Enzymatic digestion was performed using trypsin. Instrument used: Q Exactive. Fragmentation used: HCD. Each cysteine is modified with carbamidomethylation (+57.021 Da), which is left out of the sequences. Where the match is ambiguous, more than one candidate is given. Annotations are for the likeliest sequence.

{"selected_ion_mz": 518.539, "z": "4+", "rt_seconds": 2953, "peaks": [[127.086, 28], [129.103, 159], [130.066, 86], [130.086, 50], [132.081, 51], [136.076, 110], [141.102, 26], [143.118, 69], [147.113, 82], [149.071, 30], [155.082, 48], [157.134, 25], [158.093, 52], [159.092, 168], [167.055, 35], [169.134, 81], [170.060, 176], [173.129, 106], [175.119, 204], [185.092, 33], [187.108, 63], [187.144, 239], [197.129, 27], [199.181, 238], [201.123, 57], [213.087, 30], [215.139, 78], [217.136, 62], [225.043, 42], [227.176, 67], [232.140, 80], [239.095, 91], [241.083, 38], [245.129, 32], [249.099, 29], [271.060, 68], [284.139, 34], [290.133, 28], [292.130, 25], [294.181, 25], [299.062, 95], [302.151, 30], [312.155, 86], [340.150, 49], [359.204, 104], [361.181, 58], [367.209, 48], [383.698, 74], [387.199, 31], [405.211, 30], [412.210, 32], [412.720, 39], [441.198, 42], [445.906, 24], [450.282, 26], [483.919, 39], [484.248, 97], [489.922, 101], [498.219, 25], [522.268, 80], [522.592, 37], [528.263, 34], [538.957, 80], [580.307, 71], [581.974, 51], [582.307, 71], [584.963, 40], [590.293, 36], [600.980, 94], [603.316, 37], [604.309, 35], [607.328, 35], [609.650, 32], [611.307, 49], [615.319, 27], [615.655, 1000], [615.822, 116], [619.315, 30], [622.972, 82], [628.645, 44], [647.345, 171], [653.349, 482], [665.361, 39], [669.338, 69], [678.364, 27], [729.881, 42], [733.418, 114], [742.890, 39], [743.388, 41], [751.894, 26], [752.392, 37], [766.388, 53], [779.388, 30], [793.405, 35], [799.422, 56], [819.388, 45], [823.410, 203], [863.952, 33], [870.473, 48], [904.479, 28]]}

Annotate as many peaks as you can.
y1 (175.119); y2 (232.140); y3 (361.181); y5 (603.316); y7 (819.388); y10^2 (580.307); y11^2 (615.822); y12^2 (665.361); y13^2 (729.881); y14^3 (538.957); y15^3 (581.974); y16^3 (615.655); y17^3 (653.349); b2 (227.176); y1-NH3 (158.093); y14-NH3^2 (799.422); a2 (199.181); TER internal (387.199); y15^3 13C (582.307)

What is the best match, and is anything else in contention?
* LLTEREVAALRSQ[+0.9840]LEEGR 95%

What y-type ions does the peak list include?
y1, y2, y3, y5, y7, y10, y11, y12, y13, y14, y15, y16 and y17.

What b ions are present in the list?
b2.

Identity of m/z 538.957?
For m/z 538.957, the assignment is y14^3: the last 14 residues (REVAALRSQLEEGR), charge 3+.